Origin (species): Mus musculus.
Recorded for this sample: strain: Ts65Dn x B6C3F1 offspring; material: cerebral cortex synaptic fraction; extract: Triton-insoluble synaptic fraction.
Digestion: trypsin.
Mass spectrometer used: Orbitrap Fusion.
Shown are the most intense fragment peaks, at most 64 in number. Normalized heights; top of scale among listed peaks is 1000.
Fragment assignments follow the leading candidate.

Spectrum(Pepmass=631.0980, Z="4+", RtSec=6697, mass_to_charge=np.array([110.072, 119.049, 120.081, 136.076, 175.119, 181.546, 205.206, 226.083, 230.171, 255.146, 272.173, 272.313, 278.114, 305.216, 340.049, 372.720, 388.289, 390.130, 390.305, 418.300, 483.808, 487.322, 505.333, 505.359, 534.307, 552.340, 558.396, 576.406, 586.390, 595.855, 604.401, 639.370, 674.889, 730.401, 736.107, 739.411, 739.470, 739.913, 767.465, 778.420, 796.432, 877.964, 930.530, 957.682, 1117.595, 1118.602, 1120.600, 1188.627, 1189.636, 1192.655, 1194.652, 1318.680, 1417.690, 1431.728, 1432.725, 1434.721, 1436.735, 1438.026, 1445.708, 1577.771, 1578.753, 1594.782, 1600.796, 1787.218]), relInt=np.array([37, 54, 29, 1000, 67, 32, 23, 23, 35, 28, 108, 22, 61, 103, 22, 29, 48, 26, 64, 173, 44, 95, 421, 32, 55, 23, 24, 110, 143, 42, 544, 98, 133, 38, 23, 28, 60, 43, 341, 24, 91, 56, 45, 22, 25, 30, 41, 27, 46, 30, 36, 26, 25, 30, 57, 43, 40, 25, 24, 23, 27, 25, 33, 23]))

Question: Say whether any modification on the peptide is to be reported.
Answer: Yes, specifically a TMTpro tag on the N-terminus and a TMTpro tag on K12.

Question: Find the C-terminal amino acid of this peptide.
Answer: R (arginine).

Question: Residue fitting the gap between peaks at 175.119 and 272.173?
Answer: Observed difference: 97.054. Matching residue: proline (P). Residue mass: 97.053.

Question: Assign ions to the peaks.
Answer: 175.119 y1, 272.173 y2, 534.307 y4, 483.808 y5^2, 552.340 y6^2, 595.855 y7^2, 639.370 y8^2, 674.889 y9^2, 739.411 y10^2, 796.432 y11^2, 877.964 y12^2, 418.300 b1, 505.333 b2, 604.401 b3, 767.465 b4, 930.530 b5, 255.146 y2-NH3, 730.401 y10-H2O^2, 487.322 b2-H2O, 586.390 b3-H2O, 390.305 a1, 576.406 a3, 739.470 a4, 278.114 int(YN), 110.072 Imm-H, 136.076 Imm-Y, 305.216 cleaved tag, 739.913 y10^2 M+1

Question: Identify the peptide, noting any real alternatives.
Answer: (+304.21)-ISVYYNEASSHK(+304.21)YVPR
Est. probability: 0.99

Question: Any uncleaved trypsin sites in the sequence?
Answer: The chain stayed uncut after K12, which makes 1.

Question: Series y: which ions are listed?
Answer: y1, y2, y4, y5, y6, y7, y8, y9, y10, y11 and y12.

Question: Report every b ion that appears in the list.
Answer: b1, b2, b3, b4 and b5.